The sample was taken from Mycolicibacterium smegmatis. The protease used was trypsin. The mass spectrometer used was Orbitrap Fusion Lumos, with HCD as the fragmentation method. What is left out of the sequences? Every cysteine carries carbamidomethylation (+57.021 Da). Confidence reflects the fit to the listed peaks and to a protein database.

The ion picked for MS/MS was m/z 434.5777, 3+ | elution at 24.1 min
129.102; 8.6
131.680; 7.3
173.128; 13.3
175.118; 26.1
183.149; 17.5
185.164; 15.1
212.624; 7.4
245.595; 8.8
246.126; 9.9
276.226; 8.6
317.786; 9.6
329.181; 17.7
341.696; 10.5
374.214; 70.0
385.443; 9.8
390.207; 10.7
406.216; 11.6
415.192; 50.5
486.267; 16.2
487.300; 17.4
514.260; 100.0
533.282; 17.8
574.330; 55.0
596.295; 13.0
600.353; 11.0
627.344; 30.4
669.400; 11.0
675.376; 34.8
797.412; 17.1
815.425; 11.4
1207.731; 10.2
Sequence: REEVLTSLAQR
Match confidence: very strong
Molecular formula: C54H96N18O19
Precursor error: +1.0 ppm
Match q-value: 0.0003
Protein's organism: Mycolicibacterium smegmatis
Residues the ladder does not order: R1-E3, A9-Q10
Explained peaks: b4 at 514.260; y3 at 374.214; y5 at 574.330; b3 at 415.192; y6 at 675.376; b5 at 627.344; y1 at 175.118; y4 at 487.300; b7-H2O at 797.412; a4 at 486.267; b7 at 815.425